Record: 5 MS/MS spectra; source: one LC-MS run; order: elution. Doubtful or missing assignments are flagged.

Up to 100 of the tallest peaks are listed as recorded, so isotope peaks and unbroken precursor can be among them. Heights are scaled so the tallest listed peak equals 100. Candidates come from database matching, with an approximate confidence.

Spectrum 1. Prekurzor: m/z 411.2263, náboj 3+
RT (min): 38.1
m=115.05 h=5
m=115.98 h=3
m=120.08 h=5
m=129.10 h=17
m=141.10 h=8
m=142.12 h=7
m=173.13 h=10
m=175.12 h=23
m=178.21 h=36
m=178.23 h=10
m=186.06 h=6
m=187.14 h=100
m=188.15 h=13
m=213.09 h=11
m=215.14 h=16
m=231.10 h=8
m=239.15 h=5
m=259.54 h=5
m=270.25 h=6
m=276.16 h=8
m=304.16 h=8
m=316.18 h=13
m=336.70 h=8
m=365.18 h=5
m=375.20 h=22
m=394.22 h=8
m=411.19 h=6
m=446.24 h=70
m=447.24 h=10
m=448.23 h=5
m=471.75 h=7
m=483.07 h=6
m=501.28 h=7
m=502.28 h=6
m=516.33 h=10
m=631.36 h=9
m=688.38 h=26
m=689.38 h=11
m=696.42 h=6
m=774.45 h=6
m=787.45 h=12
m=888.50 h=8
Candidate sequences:
  TIETVK[+114.0429]AAER - 99%
Precursor mass error: +0.2 ppm
Residues the ladder does not order: T1-I2
What each peak is:
m/z 175.12: y1
m/z 187.14: a2
m/z 188.15: a2 13C
m/z 213.09: internal ET-H2O
m/z 215.14: b2
m/z 231.10: internal ET
m/z 304.16: y2
m/z 316.18: a3
m/z 375.20: y3
m/z 394.22: y6 2+
m/z 446.24: y4
m/z 447.24: y4 13C
m/z 688.38: y5
m/z 689.38: y5 13C
m/z 787.45: y6
m/z 888.50: y7

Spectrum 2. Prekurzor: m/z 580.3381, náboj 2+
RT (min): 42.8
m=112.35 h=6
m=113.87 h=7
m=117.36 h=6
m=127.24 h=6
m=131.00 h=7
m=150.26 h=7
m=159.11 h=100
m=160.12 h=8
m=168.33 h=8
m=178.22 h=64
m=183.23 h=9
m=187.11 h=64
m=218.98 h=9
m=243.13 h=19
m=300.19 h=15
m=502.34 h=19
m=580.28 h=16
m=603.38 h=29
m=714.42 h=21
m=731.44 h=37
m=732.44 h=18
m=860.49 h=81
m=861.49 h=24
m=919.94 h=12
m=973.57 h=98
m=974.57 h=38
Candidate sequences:
  SVLEQTK[+114.0429]LK - 65%
  SVLEQTKLK[+114.0429] - 30%
What each peak is under the best match:
m/z 159.11: a2
m/z 160.12: a2 13C
m/z 187.11: b2
m/z 243.13: internal LE
m/z 300.19: b3
m/z 502.34: y3
m/z 603.38: y4
m/z 714.42: y5-NH3
m/z 731.44: y5
m/z 860.49: y6
m/z 861.49: y6 13C
m/z 973.57: y7
m/z 974.57: y7 13C

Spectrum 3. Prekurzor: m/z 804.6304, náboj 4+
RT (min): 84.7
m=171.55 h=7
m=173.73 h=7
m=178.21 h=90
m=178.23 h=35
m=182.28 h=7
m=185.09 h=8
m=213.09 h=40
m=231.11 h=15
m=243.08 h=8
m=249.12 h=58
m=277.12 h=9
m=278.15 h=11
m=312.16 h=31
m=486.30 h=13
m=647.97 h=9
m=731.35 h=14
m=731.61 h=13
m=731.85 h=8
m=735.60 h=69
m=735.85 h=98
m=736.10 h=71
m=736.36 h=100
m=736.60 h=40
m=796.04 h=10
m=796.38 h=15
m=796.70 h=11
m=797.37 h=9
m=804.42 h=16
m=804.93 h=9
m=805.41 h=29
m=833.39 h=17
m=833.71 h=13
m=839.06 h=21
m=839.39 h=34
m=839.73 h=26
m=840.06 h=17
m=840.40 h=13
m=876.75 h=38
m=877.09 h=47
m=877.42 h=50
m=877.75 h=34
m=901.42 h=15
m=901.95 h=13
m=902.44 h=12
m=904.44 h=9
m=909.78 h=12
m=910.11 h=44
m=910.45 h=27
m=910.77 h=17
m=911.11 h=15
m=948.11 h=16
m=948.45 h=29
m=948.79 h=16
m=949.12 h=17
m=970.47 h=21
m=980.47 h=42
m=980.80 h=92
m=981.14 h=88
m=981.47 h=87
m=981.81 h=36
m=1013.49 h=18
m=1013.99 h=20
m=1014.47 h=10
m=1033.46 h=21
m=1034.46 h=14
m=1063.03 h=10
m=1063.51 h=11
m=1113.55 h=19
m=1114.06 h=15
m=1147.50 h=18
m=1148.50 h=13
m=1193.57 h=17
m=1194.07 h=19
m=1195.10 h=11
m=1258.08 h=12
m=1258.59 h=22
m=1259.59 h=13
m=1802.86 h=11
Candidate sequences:
  EFPDVLEC[+57.0215]TVSHAVEK[+114.0429]INPDEREEMK - 90%
Precursor mass error: +0.4 ppm
Residues the ladder does not order: E1-F2, S11-I17, P19-E24, M25-K26
What each peak is:
m/z 249.12: a2
m/z 277.12: b2
m/z 278.15: y2
m/z 312.16: internal PDV
m/z 735.60: y24 4+
m/z 735.85: y24 4+ 13C
m/z 736.10: y24 4+ 13C2
m/z 736.36: y24 4+ 13C3
m/z 796.04: y19 3+
m/z 796.38: y19 3+ 13C
m/z 839.06: y20 3+
m/z 839.39: y20 3+ 13C
m/z 839.73: y20 3+ 13C2
m/z 840.06: y20 3+ 13C3
m/z 876.75: y21 3+
m/z 877.09: y21 3+ 13C
m/z 877.42: y21 3+ 13C2
m/z 877.75: y21 3+ 13C3
m/z 909.78: y22 3+
m/z 948.11: y23 3+
m/z 948.45: y23 3+ 13C
m/z 948.79: y23 3+ 13C2
m/z 949.12: y23 3+ 13C3
m/z 980.47: y24 3+
m/z 980.80: y24 3+ 13C
m/z 981.14: y24 3+ 13C2
m/z 981.47: y24 3+ 13C3
m/z 1013.49: y16 2+
m/z 1013.99: y16 2+ 13C
m/z 1033.46: y8
m/z 1034.46: y8 13C
m/z 1063.03: y17 2+
m/z 1113.55: y18 2+
m/z 1114.06: y18 2+ 13C
m/z 1147.50: y9
m/z 1148.50: y9 13C
m/z 1193.57: y19 2+
m/z 1194.07: y19 2+ 13C
m/z 1258.08: y20 2+
m/z 1258.59: y20 2+ 13C

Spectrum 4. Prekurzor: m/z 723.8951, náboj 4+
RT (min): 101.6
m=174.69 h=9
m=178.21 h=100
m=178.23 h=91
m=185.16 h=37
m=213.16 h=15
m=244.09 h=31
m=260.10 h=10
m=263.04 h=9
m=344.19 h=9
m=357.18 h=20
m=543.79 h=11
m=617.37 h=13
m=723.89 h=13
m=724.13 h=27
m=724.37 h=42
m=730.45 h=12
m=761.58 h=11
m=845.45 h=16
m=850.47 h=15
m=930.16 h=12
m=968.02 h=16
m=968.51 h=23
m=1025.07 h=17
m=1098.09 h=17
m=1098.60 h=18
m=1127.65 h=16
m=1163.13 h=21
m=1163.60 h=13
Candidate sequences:
  VLDQIEFLDTK[+114.0429]YSVGIHNLLAYVK - 75%
  VLDQIEFLDTKYSVGIHNLLAYVK[+114.0429] - 15%
What each peak is under the best match:
m/z 185.16: a2
m/z 213.16: b2
m/z 357.18: internal LDQ
m/z 723.89: precursor 4+
m/z 845.45: b7
m/z 968.02: y16 2+
m/z 968.51: b16 2+
m/z 1098.09: y18 2+
m/z 1098.60: y18 2+ 13C
m/z 1127.65: y10

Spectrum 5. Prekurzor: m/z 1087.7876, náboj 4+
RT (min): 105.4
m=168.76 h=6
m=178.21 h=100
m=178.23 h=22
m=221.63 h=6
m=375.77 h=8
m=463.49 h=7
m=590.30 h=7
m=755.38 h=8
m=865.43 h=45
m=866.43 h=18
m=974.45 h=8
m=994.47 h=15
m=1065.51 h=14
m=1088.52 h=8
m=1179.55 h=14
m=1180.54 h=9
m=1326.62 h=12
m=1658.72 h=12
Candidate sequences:
  SAQGC[+57.0215]DLLQNLQNITQGAK[+114.0429]IPLIVC[+57.0215]GDFNAEPTEEVYK - 60%
What each peak is:
m/z 865.43: y7
m/z 866.43: y7 13C
m/z 994.47: y8
m/z 1065.51: y9
m/z 1179.55: y10
m/z 1326.62: y11
m/z 1658.72: y14

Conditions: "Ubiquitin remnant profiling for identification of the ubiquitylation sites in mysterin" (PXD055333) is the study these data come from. The analysed material came from Homo sapiens. Sample conditions: strain: HEK293T; material: cells; genotype: mysterin RING finger mutant (H4014N) overexpression; extract: K-ε-GG ubiquitin remnant peptide enrichment. Peptides were produced with trypsin as the protease. The instrument in this experiment was Orbitrap Fusion Lumos; ions were fragmented by HCD.